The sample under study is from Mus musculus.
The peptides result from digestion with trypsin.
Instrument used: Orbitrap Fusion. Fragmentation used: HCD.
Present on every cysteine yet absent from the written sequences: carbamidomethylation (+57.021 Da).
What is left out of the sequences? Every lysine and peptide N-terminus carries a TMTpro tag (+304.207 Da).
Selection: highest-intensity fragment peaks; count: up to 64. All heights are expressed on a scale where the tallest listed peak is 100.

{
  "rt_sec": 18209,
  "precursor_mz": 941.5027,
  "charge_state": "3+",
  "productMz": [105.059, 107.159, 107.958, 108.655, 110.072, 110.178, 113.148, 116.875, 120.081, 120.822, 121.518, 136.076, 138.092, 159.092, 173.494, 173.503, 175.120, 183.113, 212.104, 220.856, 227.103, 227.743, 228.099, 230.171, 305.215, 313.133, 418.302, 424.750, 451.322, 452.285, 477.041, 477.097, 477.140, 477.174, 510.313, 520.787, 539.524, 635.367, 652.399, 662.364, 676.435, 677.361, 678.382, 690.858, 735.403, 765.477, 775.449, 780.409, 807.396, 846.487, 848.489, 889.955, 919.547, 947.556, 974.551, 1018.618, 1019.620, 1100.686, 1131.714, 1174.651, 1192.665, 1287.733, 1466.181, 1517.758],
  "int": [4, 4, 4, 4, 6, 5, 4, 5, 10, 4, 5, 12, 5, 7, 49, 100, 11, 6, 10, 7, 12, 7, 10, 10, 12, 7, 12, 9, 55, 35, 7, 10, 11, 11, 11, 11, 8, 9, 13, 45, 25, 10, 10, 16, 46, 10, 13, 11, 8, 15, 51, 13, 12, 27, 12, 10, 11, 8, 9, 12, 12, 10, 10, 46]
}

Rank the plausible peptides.
FPEGLVTGSLPASCQQALPFGSVR
Match confidence: high

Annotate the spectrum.
b5	848.489
b4	735.403
y14	1517.758
y6	662.364
b1	452.285
b6	947.556
y8	846.487
y7	775.449
b9	1192.665
whole tag	305.215
b9-H2O	1174.651
y9	974.551
y1	175.120
Imm-F	120.081
b10-H2O	1287.733
b3	678.382

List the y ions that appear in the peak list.
y1, y6, y7, y8, y9 and y14.

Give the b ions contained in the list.
b1, b3, b4, b5, b6 and b9.

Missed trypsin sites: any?
None were missed.

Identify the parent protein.
Centrosomal protein of 41 kDa (Cep41, Q99NF3), residues 261 to 284.